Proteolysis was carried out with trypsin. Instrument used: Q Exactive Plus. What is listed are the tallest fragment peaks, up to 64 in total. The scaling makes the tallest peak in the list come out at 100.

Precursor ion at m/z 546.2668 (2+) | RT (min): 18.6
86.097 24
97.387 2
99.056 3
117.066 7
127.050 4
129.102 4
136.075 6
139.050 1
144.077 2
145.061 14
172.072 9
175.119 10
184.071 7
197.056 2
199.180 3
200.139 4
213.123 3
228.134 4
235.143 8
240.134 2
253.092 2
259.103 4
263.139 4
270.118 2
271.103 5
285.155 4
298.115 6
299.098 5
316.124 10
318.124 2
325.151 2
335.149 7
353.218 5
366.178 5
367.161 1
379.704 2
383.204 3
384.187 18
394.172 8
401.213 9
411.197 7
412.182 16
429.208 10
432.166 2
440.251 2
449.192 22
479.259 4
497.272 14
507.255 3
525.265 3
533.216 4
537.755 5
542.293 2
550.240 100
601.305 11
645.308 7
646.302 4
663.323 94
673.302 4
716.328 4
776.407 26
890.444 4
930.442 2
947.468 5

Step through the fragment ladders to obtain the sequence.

The 2+ precursor at m/z 546.2668 corresponds to a neutral mass of 1090.519 Da.

With water plus a proton (19.018) as the starting point, the y ladder from the C-terminus reads:
y1 175.119: +156.101 = R
y2 335.149: +160.030 = C(+57.02)
y3 449.192: +114.043 = N
y4 550.240: +101.048 = T
y5 663.323: +113.083 = L/I
y6 776.407: +113.084 = L/I
y7 890.444: +114.037 = N
y8 947.468: +57.024 = G
From the last y ion up to MH+: 144.06 = possibly G + S (order not shown)

Beginning at a proton (1.007), read the b ions from the N-terminus:
b2 145.061: +144.054 = possibly G + S (order not shown)
b4 316.124: +171.063 = possibly G + N (order not shown)
b5 429.208: +113.084 = L/I
b6 542.293: +113.085 = L/I

So far the sequence reads {144.054}GNLLTNC[Carbamidomethyl]R, with masses in place of the unread parts. I and L are not distinguished.

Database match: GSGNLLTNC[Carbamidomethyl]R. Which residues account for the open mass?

- GS: calculated 144.053, observed 144.054
The peptide's calculated mass is 1090.519 Da.

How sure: very strong
Interpreted peaks:
m/z 175.119: y1
m/z 335.149: y2
m/z 449.192: y3
m/z 550.240: y4
m/z 663.323: y5
m/z 776.407: y6
m/z 890.444: y7
m/z 947.468: y8
m/z 145.061: b2
m/z 316.124: b4
m/z 429.208: b5
m/z 542.293: b6
m/z 318.124: y2-NH3
m/z 432.166: y3-NH3
m/z 533.216: y4-NH3
m/z 645.308: y5-H2O
m/z 646.302: y5-NH3
m/z 379.704: y6-H2O²⁺
m/z 930.442: y8-NH3
m/z 127.050: b2-H2O
m/z 184.071: b3-H2O
m/z 298.115: b4-H2O
m/z 299.098: b4-NH3
m/z 411.197: b5-H2O
m/z 412.182: b5-NH3
m/z 525.265: b6-NH3
m/z 117.066: a2
m/z 401.213: a5
m/z 537.755: precursor-NH3²⁺
m/z 144.077: int. GN-CO
m/z 172.072: int. GN
m/z 200.139: int. NL-CO
m/z 228.134: int. NL
m/z 259.103: int. SGN
m/z 285.155: int. GNL
m/z 86.097: immonium L/I